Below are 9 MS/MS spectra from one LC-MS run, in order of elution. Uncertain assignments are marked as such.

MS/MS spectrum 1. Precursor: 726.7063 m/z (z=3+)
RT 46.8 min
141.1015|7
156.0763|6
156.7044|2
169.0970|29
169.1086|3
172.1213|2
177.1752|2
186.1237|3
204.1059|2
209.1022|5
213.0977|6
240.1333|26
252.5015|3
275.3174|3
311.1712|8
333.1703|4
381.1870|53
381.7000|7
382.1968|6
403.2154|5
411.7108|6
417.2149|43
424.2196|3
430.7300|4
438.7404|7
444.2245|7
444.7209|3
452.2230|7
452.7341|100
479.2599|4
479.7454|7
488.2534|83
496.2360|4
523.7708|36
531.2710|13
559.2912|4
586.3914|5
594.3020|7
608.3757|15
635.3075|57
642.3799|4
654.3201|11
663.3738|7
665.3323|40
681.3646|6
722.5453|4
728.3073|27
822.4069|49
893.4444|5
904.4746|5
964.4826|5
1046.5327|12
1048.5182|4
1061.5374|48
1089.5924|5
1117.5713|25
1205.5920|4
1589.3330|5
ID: HAK(cam)EAAPAAAAAPAAPATTAPAGH
Chance of being right: 70%
Fragment annotation: 452.7341 (b9²⁺), 488.2534 (b10²⁺), 381.1870 (y4), 822.4069 (y9), 1061.5374 (y12), 417.2149 (b8²⁺), 665.3323 (b6), 523.7708 (b11²⁺), 169.0970 (internal AP), 240.1333 (internal AAP), 1117.5713 (b12), 531.2710 (y12²⁺), 1046.5327 (b11), 654.3201 (y7), 311.1712 (internal AAPA), 444.2245 (b9-NH3²⁺), 381.7000 (b7²⁺), 479.7454 (b10-NH3²⁺), 452.2230 (y5), 594.3020 (b5), 141.1015 (internal AP-CO), 213.0977 (y2), 411.7108 (y9²⁺), 156.0763 (y1), 893.4444 (y10), 209.1022 (b2), 964.4826 (y11), 559.2912 (b12²⁺), 333.1703 (b6²⁺)

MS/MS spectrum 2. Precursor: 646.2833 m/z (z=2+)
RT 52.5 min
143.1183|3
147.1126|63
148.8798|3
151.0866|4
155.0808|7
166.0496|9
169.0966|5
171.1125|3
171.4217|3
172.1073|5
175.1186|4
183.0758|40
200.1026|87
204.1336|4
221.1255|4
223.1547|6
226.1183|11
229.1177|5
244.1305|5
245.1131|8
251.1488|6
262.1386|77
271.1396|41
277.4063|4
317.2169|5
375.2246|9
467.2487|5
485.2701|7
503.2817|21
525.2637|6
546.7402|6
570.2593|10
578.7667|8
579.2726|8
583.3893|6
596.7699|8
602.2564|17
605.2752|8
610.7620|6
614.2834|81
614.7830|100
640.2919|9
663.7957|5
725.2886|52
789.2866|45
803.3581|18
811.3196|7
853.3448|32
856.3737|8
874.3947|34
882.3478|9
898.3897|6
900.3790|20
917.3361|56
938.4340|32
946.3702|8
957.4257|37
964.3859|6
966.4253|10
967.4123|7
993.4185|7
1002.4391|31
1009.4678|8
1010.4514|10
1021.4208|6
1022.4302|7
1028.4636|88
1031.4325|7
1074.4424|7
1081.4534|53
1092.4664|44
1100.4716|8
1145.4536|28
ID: AQAM(ox)AYDQIDK plus a sodium ion in place of a proton (+21.982 Da), site not determined
Chance of being right: 90%
Fragment annotation: 614.7830 (parent-CH4SO²⁺ 13C), 1028.4636 (y9-CH4SO), 200.1026 (b2), 614.2834 (parent-CH4SO²⁺), 262.1386 (y2), 147.1126 (y1), 917.3361 (b8), 1081.4534 (b10-CH4SO), 725.2886 (b7-CH4SO), 789.2866 (b7), 1092.4664 (y9), 271.1396 (b3), 183.0758 (b2-NH3), 957.4257 (y8-CH4SO), 874.3947 (y7), 853.3448 (b8-CH4SO), 1145.4536 (b10), 503.2817 (y4), 803.3581 (y6), 602.2564 (y10-NH3²⁺), 966.4253 (b9-CH4SO), 640.2919 (y5), 375.2246 (y3), 579.2726 (y10-CH4SO²⁺ 13C), 245.1131 (y2-NH3), 578.7667 (y10-CH4SO²⁺), 856.3737 (y7-H2O), 1022.4302 (y8 13C), 485.2701 (y4-H2O), 1074.4424 (y9-H2O), 1021.4208 (y8), 610.7620 (y10²⁺), 546.7402 (y9²⁺), 229.1177 (internal ID), 172.1073 (a2), 244.1305 (y2-H2O)

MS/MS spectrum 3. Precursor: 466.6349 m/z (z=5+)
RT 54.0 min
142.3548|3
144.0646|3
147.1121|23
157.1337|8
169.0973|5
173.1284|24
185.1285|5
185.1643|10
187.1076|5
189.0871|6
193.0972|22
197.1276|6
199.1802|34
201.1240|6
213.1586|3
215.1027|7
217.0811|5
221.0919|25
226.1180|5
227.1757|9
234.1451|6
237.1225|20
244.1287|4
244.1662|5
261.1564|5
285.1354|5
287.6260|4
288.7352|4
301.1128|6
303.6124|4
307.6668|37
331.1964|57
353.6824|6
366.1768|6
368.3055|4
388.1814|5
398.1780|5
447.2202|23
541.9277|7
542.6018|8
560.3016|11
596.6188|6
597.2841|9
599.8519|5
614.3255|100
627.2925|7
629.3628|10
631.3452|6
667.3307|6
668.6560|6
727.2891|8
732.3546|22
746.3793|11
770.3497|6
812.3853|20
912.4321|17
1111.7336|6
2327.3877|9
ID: IIVDTYGGHGAHGGGAFSGKDPSK as its M+1 isotope
Chance of being right: 90%
Fragment annotation: 331.1964 (y3), 199.1802 (a2), 221.0919 (internal YG), 147.1121 (y1), 732.3546 (b16²⁺), 193.0972 (internal YG-CO), 812.3853 (y18²⁺), 185.1643 (internal IV-CO), 227.1757 (b2), 541.9277 (y18³⁺), 215.1027 (y4-NH3²⁺), 631.3452 (y6), 189.0871 (internal DT-CO), 234.1451 (y2), 388.1814 (internal SGKD), 217.0811 (internal DT), 244.1287 (internal KD), 213.1586 (internal IV)

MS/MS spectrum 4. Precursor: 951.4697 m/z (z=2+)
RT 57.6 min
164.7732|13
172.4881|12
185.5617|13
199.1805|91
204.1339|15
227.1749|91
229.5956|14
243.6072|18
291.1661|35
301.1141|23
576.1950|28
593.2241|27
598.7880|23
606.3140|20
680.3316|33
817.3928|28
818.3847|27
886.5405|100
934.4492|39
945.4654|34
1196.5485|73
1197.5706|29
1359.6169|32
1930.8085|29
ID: IIVDTYGGHGAHGGGAFSGK as its M+1 isotope
Chance of being right: 90%
Fragment annotation: 227.1749 (b2), 199.1805 (a2), 1196.5485 (y14), 291.1661 (y3), 680.3316 (y8), 1359.6169 (y15), 817.3928 (y9), 204.1339 (y2)

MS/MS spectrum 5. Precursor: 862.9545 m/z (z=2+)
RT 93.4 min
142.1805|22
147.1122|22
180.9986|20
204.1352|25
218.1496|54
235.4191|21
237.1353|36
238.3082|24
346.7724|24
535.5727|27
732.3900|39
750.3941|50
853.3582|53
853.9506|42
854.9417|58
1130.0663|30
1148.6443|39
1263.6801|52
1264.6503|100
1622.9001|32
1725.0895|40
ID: QPHVN(deam)GFLVGGASLEAK
Chance of being right: 60%
Fragment annotation: 218.1496 (y2), 1263.6801 (y13), 750.3941 (y15²⁺), 853.9506 (parent-H2O²⁺), 732.3900 (y8), 1148.6443 (y12), 147.1122 (y1)

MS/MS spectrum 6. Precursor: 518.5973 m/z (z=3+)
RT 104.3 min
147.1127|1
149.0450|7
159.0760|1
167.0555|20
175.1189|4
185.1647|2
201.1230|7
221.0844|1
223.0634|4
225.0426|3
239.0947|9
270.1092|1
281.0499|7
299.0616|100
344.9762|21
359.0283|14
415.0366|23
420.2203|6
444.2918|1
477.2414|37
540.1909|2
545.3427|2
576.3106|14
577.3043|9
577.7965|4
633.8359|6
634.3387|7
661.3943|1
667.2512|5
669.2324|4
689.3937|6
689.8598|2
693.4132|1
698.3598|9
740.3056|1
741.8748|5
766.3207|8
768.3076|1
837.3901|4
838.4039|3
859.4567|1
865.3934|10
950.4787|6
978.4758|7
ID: ASEIDEVVLVGGSTR with a sodium ion in place of a proton (+21.982 Da) (unlocalised)
Chance of being right: 90%
Fragment annotation: 477.2414 (y5), 576.3106 (y6), 865.3934 (b8), 698.3598 (y13²⁺), 766.3207 (b7), 978.4758 (b9), 634.3387 (y12²⁺ 13C), 633.8359 (y12²⁺), 689.3937 (y7), 950.4787 (a9), 420.2203 (y4), 741.8748 (y14²⁺), 667.2512 (b6), 175.1189 (y1), 270.1092 (b3-H2O), 159.0760 (b2)

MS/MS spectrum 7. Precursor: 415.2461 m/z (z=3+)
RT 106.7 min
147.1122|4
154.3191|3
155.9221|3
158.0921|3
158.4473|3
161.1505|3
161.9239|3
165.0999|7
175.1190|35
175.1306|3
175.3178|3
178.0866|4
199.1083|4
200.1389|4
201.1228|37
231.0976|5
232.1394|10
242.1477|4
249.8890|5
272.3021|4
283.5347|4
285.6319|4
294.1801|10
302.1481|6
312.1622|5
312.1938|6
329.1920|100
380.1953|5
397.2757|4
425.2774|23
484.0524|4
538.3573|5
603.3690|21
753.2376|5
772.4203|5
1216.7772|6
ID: IPTILYNVPGR as its M+1 isotope
Chance of being right: 95%
Fragment annotation: 329.1920 (y3), 175.1190 (y1), 425.2774 (b4), 294.1801 (b3-H2O), 232.1394 (y2), 165.0999 (y3²⁺), 312.1938 (b3), 538.3573 (b5), 312.1622 (y3-NH3), 199.1083 (internal PT), 158.0921 (y1-NH3)

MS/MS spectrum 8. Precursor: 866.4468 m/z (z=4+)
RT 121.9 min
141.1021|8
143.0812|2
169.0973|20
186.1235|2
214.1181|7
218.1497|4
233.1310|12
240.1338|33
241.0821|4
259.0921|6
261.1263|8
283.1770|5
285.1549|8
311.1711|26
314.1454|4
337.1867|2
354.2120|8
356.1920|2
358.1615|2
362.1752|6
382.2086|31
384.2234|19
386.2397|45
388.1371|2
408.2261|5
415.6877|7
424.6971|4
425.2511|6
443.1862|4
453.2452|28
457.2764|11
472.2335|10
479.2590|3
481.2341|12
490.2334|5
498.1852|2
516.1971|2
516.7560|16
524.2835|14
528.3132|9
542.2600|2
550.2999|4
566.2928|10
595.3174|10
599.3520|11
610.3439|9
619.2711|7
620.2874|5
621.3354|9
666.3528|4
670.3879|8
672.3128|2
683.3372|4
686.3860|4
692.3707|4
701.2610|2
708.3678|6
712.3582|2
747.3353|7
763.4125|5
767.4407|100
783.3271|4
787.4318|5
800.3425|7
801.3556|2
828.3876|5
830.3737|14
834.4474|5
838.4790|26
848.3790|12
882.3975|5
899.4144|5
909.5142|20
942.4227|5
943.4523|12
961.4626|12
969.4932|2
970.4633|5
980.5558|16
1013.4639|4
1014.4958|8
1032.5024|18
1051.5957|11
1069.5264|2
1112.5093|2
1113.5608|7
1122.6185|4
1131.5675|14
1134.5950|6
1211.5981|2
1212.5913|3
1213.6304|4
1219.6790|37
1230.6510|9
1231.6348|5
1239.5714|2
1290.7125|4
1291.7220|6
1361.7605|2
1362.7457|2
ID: M(ox)ITGAEQTIAVVNAQEEEVAAAPAAAAAPAAAAPAAK as its M+1 isotope
Chance of being right: 98%
Fragment annotation: 767.4407 (y9), 386.2397 (y4), 1219.6790 (y15), 240.1338 (internal AAP), 382.2086 (internal PAAAA), 453.2452 (internal PAAAAA), 838.4790 (y10), 311.1711 (internal AAAP), 909.5142 (y11), 169.0973 (internal AP), 384.2234 (y9²⁺), 1032.5024 (b10), 980.5558 (y12), 1131.5675 (b11), 830.3737 (b8-H2O), 961.4626 (b9), 943.4523 (b9-H2O), 848.3790 (b8), 233.1310 (a2), 1051.5957 (y13), 457.2764 (y5), 599.3520 (y7), 1230.6510 (b12), 610.3439 (y15²⁺), 528.3132 (y6), 261.1263 (b2), 285.1549 (internal VNA), 1014.4958 (b10-H2O), 141.1021 (internal AP-CO), 670.3879 (y8), 747.3353 (b7), 1113.5608 (b11-H2O), 619.2711 (b6), 214.1181 (internal VN), 259.0921 (internal EE), 1291.7220 (y16 13C), 362.1752 (b3), 490.2334 (b5), 443.1862 (internal NAQE), 683.3372 (b7-CH4SO), 1290.7125 (y16), 1122.6185 (y14), 314.1454 (internal NAQ), 218.1497 (y2), 241.0821 (internal EE-H2O), 479.2590 (internal PAAAAP), 186.1235 (internal VN-CO), 1361.7605 (y17), 388.1371 (internal EEE), 516.1971 (internal QEEE), 143.0812 (internal AA), 358.1615 (internal EEV)

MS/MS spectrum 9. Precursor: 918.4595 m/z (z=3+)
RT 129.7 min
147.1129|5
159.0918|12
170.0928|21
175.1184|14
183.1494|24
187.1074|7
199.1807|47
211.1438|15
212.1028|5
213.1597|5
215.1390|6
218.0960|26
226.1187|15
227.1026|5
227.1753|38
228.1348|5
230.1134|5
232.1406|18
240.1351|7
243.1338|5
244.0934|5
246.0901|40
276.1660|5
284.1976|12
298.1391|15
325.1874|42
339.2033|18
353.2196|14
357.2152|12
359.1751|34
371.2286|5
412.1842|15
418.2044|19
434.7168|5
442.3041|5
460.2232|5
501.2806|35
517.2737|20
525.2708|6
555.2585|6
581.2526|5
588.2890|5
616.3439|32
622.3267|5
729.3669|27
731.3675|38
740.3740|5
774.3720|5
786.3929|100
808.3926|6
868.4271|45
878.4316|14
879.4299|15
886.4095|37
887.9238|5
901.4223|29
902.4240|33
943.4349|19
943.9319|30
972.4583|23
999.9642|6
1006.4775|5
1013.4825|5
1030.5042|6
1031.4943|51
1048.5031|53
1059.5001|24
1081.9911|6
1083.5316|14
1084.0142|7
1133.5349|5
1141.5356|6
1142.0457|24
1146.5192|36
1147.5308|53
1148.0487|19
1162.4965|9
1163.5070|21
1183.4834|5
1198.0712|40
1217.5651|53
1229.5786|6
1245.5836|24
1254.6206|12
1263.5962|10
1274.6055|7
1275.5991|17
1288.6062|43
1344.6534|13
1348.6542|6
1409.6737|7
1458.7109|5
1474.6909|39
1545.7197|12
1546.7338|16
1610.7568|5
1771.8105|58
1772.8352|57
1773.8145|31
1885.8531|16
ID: LLGSVGEPINPEAWAWYHDVVGEGR as its M+2 isotope
Chance of being right: 99%
Fragment annotation: 1771.8105 (y15), 1217.5651 (y10), 1048.5031 (y18²⁺), 1031.4943 (y9), 199.1807 (a2), 868.4271 (y8), 1288.6062 (y11), 325.1874 (internal PIN), 1474.6909 (y12), 731.3675 (y7), 227.1753 (b2), 886.4095 (y15²⁺), 616.3439 (y6), 943.9319 (y16²⁺ 13C), 1142.0457 (y20²⁺ 13C), 1059.5001 (b19-H2O²⁺), 517.2737 (y5), 943.4349 (y16²⁺), 418.2044 (y4), 232.1406 (y2), 1885.8531 (y16), 1546.7338 (y13 13C), 298.1391 (internal PEA), 412.1842 (internal NPEA), 353.2196 (b4-H2O), 175.1184 (y1), 1545.7197 (y13), 284.1976 (b3), 159.0918 (imm W), 357.2152 (internal LGSV), 555.2585 (internal PEAWA), 999.9642 (y17²⁺), 1141.5356 (y20²⁺), 434.7168 (y8²⁺), 244.0934 (internal GEG), 371.2286 (b4), 1013.4825 (y9-H2O)

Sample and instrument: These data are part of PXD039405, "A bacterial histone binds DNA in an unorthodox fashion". Whole cell extracts or sucrose-gradient fractions digested with LysC/trypsin (iST PreOmics kit); nano-LC C18 with DMSO/formic acid gradients; data-dependent positive mode on Q Exactive (HCD) or LTQ Orbitrap Velos (CID); MaxQuant label-free quantification. Conditions of this sample: organism: Bdellovibrio bacteriovorus; material: cells; extract: whole cell extract; method: Q Exactive, HCD, 120 min gradient. Proteolysis was carried out with trypsin. Fragment ions were generated by HCD.